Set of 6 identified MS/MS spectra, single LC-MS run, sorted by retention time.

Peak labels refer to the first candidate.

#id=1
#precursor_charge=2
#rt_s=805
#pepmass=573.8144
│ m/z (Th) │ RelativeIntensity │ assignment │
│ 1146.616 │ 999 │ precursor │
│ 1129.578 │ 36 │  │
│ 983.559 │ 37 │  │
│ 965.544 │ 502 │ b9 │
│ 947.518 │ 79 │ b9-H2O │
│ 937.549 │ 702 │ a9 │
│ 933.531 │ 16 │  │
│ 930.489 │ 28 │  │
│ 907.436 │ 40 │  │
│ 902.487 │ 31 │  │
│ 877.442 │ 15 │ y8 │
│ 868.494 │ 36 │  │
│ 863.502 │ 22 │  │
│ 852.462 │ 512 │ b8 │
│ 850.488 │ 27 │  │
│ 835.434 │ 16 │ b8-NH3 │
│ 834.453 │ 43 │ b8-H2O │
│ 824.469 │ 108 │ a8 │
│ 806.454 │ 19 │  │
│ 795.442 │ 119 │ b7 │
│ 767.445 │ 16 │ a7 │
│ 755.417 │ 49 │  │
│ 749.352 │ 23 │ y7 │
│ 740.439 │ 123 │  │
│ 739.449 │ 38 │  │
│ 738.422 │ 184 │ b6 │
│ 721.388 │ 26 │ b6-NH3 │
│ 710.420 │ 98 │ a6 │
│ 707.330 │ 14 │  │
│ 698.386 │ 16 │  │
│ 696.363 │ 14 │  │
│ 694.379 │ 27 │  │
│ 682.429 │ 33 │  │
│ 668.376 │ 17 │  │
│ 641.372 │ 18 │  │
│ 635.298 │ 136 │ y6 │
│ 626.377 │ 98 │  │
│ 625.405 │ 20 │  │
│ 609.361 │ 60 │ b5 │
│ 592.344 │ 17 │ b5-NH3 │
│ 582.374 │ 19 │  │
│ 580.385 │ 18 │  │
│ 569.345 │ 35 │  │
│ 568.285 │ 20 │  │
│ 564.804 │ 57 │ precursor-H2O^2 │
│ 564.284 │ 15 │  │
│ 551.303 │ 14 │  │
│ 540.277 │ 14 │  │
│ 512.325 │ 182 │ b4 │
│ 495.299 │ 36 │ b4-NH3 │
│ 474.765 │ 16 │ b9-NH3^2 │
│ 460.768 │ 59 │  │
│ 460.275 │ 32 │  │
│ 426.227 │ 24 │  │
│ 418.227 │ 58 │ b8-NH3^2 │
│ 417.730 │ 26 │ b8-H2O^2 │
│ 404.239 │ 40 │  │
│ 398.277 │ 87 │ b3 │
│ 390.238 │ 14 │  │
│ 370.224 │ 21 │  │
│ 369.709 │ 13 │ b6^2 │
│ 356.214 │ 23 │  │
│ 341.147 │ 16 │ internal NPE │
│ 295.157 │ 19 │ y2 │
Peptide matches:
1) RIKNPEGGLY (99%)

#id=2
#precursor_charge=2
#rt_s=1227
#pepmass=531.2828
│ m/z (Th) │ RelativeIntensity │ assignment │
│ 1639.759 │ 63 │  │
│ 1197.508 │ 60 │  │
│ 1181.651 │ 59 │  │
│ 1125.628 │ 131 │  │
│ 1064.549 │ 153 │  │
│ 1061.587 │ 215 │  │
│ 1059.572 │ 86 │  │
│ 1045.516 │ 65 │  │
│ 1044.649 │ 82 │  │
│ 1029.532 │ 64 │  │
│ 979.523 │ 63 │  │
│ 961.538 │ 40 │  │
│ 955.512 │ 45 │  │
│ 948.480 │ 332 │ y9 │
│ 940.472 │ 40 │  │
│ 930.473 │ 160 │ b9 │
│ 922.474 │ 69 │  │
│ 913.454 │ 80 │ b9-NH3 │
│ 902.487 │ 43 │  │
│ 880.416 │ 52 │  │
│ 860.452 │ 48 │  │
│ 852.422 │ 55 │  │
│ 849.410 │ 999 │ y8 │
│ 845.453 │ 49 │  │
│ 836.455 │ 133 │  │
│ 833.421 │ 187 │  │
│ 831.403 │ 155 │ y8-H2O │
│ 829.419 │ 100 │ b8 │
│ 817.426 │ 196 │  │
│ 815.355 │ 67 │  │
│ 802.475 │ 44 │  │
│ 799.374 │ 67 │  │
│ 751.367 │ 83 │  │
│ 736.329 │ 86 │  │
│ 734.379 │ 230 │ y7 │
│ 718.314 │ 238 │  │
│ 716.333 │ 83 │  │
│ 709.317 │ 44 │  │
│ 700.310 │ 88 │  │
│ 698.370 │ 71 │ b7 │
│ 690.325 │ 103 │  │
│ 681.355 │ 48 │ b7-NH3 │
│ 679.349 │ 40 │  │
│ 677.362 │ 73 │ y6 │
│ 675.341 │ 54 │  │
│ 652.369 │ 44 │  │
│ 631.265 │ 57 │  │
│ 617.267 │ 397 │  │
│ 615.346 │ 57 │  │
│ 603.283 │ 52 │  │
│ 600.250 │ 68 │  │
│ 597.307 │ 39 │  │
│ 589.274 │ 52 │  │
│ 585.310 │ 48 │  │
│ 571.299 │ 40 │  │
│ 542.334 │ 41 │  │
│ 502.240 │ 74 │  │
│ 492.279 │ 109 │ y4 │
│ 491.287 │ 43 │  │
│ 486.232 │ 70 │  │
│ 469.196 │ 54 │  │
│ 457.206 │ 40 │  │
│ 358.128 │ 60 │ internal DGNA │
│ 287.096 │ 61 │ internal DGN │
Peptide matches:
1) IVDGNAKMTL (99%)

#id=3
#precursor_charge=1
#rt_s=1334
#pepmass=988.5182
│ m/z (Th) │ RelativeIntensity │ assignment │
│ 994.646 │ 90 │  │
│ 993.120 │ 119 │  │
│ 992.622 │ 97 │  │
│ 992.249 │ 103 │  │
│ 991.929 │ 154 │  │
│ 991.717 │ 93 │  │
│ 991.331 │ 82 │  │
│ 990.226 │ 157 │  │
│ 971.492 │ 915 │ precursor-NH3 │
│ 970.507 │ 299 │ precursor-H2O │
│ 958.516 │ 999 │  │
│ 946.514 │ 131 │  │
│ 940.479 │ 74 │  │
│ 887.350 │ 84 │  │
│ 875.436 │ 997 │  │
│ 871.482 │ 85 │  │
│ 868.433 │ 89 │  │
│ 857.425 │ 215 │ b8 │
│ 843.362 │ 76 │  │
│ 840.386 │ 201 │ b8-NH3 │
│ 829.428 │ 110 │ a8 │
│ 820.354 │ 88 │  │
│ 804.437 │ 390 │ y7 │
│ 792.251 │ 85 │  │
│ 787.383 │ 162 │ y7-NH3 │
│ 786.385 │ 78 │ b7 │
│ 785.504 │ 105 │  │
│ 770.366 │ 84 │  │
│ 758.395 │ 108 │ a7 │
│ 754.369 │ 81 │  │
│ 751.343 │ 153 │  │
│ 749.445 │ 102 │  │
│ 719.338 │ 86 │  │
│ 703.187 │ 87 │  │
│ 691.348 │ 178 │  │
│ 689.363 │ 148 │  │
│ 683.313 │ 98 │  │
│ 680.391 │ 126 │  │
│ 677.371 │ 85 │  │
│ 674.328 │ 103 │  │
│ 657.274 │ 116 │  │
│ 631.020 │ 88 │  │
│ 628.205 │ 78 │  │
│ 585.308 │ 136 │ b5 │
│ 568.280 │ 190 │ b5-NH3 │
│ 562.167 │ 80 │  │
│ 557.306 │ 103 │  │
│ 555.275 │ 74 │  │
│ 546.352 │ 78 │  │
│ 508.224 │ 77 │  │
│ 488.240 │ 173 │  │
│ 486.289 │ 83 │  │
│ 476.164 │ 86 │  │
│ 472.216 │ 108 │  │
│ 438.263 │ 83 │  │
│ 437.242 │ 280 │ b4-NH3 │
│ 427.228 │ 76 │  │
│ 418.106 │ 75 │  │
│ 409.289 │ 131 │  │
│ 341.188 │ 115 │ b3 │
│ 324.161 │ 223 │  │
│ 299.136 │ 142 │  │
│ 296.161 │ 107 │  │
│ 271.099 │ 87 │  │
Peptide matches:
1) SPRLMSNAL (99%)

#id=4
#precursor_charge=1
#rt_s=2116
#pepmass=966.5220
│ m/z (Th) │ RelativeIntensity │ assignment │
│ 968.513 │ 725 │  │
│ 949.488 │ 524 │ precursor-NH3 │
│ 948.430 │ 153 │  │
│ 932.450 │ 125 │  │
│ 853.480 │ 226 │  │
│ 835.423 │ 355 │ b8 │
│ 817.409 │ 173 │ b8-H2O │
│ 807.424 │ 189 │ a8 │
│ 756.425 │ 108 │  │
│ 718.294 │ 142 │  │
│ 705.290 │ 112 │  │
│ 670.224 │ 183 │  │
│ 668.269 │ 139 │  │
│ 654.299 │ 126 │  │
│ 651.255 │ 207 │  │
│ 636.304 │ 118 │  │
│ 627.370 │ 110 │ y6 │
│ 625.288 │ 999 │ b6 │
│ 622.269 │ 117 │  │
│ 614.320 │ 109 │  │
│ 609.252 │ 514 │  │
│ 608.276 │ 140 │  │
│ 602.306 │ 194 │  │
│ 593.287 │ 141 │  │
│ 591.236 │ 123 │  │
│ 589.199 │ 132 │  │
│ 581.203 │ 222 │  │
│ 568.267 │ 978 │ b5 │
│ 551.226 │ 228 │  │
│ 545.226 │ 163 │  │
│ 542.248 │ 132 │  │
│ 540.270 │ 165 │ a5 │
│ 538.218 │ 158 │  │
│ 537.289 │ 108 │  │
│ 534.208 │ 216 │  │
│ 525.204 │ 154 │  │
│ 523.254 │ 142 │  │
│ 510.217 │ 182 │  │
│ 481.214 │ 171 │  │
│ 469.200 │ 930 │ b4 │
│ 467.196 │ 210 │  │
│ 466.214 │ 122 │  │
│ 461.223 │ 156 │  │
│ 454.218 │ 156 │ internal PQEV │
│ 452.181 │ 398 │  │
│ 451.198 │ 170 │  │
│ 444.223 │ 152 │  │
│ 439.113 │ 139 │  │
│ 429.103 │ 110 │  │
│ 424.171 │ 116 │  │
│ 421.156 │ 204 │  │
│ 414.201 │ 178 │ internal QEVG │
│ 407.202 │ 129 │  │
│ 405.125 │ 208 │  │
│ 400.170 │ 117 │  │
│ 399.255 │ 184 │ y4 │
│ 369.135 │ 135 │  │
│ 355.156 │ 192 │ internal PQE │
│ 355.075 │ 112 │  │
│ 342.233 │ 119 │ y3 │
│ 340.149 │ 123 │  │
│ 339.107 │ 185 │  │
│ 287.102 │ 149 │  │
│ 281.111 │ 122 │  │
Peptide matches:
1) NPQEVGPLL (99%)

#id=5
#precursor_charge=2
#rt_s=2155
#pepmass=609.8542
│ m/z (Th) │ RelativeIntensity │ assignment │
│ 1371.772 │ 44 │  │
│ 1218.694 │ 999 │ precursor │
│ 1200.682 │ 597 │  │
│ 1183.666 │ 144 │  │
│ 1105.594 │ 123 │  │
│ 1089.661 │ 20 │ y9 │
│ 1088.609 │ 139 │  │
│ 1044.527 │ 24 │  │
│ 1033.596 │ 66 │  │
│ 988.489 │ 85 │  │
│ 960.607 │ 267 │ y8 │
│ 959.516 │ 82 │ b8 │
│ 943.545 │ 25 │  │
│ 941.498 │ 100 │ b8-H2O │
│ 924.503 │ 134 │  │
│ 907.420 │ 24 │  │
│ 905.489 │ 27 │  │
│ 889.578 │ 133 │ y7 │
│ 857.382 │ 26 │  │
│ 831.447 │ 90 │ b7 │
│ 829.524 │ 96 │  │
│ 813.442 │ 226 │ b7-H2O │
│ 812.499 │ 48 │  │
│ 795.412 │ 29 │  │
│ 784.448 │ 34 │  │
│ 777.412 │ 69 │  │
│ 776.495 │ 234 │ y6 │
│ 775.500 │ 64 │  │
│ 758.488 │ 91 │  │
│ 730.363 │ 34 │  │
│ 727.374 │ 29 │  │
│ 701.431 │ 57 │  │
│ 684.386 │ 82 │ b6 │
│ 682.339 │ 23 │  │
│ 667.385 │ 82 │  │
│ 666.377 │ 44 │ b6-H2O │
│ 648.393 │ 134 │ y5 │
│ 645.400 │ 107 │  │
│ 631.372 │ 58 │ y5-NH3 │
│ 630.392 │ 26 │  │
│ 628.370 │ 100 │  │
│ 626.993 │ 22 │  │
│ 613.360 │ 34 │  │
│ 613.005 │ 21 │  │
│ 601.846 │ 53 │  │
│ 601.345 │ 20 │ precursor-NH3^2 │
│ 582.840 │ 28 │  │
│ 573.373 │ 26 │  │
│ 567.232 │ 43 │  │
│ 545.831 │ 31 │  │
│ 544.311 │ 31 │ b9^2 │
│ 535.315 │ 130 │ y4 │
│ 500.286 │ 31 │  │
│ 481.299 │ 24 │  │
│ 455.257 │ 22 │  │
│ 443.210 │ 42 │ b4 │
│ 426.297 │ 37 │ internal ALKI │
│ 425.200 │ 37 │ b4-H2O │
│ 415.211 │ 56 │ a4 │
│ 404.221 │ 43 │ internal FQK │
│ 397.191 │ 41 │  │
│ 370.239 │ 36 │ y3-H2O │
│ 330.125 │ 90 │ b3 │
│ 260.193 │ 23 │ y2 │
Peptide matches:
1) EEALKIFQKI (99%)

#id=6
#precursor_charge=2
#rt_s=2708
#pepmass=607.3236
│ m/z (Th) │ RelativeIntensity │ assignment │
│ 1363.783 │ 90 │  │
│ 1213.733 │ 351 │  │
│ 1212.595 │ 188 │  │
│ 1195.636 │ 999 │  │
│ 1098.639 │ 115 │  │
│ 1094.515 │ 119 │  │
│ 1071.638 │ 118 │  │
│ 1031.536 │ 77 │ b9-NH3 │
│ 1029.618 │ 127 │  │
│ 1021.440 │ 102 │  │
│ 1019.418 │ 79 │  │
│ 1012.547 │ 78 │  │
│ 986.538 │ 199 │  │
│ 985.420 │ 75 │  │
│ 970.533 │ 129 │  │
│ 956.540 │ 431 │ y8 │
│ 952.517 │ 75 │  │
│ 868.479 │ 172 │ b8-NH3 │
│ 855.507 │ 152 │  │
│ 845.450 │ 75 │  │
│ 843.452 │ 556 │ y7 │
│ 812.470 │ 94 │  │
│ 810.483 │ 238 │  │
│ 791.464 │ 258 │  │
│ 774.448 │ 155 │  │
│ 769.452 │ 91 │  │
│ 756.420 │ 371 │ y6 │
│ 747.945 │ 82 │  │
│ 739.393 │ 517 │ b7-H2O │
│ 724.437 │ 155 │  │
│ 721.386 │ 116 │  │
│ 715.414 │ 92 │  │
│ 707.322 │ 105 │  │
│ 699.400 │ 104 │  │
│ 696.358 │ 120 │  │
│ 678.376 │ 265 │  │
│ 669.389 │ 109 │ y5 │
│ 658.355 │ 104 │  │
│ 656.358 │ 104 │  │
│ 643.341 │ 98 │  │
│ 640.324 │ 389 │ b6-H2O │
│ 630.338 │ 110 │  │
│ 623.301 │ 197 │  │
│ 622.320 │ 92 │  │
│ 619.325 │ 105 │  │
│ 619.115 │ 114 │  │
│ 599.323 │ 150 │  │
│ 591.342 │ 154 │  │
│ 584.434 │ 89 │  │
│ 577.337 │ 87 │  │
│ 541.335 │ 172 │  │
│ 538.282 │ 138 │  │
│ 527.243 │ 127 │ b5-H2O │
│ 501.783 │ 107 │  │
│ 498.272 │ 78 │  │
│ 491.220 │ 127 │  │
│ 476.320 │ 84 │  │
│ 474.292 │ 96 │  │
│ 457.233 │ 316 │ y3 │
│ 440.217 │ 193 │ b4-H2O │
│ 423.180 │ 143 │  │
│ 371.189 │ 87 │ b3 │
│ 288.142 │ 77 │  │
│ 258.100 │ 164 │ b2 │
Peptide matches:
1) QEISSLVKYF (99%)

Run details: The origin of the sample is Homo sapiens. Recorded for this sample: material: pleural effusion cells; clinical group: epithelioid malignant pleural mesothelioma; extract: HLA class I peptides (W6/32 immunoprecipitation). Protease digestion: not performed. Instrument: Bruker Daltonics timsTOF series.